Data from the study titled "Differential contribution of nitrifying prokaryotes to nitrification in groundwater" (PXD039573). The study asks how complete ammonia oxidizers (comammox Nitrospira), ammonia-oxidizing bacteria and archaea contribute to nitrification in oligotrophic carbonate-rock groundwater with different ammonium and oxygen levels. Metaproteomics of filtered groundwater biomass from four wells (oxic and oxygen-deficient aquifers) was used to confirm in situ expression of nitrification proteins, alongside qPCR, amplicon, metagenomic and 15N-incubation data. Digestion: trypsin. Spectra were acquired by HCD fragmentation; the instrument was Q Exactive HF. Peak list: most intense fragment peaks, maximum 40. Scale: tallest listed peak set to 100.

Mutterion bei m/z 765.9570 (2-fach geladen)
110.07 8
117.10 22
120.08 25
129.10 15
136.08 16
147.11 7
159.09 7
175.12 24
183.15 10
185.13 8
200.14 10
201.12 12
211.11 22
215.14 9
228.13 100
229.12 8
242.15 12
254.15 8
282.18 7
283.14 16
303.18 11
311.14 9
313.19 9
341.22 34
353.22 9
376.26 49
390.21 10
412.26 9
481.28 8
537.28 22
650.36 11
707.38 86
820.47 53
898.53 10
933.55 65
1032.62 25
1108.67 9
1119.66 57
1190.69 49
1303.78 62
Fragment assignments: 120.08 [imm(F)], 175.12 [y1], 185.13 [internal LA], 200.14 [a2], 211.11 [b2-17], 228.13 [b2], 242.15 [internal QL], 303.18 [y2], 313.19 [internal QLA], 341.22 [b3], 390.21 [y3], 412.26 [b4], 481.28 [b5-18], 537.28 [y4], 650.36 [y5], 707.38 [y6], 820.47 [y7], 933.55 [y8], 1032.62 [y9], 1119.66 [y10], 1190.69 [y11], 1303.78 [y12]
Best match: VQLASVLLGIFSQR (0.99)
Modified residues: none
Calculated monoisotopic mass: 1529.8930 Da
Precursor mass error: +4.2 ppm
Bond coverage: 12 of 13
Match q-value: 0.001
Precursor neutral mass: 1529.899 Da
Order taken from the database: V1-Q2